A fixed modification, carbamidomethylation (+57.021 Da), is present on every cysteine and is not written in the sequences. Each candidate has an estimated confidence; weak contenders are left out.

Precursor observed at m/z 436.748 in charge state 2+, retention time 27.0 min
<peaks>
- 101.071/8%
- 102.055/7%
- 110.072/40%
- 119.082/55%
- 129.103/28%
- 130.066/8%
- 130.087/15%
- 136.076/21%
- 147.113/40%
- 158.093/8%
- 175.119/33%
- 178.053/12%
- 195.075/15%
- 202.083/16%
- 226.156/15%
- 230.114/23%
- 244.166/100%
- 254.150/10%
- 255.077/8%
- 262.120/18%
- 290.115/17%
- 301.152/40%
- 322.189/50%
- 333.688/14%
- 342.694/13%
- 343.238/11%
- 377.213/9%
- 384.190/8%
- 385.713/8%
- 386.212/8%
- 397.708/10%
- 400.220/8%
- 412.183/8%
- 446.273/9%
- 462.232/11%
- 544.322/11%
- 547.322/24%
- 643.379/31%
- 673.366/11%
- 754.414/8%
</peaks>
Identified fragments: 101.071 -> Q immonium, 129.103 -> y1-H2O, 130.087 -> y1-NH3, 147.113 -> y1, 226.156 -> y2-H2O, 230.114 -> b2, 244.166 -> y2, 301.152 -> SNV internal, 343.238 -> y3, 400.220 -> SNVV internal, 643.379 -> y6, 754.414 -> y7-NH3
Sequence: TQSNVVPK, probability 98%
Calculated monoisotopic mass: 871.4763 Da; Explained intensity: 42%; Backbone bonds with an ion: 4 of 7; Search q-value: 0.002; Peptide ends: one end was not made by the enzyme

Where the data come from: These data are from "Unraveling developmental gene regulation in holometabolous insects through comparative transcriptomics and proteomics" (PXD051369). The sample material stems from Bombyx mori. Digested with trypsin. Acquisition: HCD on Orbitrap Exploris 480.